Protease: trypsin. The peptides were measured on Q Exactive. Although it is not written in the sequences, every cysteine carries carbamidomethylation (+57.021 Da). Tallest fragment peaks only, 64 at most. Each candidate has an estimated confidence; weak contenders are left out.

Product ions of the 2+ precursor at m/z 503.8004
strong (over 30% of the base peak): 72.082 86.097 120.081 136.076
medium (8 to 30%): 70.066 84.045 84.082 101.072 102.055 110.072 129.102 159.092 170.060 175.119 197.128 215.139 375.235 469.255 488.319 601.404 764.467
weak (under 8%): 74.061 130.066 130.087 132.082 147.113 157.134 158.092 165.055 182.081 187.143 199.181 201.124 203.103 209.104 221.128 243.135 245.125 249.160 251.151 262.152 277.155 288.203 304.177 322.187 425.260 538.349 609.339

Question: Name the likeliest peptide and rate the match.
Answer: ELYLLLSR, probability 99%

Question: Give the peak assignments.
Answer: y1 175.119, y2 262.152, y3 375.235, y4 488.319, y5 601.404, y6 764.467, b2 243.135, y1-NH3 158.092, y2-NH3 245.125, a1 102.055, a2 215.139, int(LS) 201.124, int(LY-CO) 249.160, int(LY) 277.155, imm(E-H2O) 84.045, imm(L/I) 86.097, imm(Y) 136.076

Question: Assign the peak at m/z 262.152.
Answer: The identity of the m/z 262.152 peak is y2: the last 2 residues (SR), charge 1+.

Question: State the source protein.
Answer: (thale cress) hypothetical protein (AT9943_LOCUS22644, A0A7G2FHI9), residues 218 to 225 (not unique: other genes encoding it, 4).

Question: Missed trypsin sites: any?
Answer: None present.

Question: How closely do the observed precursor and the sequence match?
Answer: Calculation gives m/z 503.8002, hence an error of +0.4 ppm.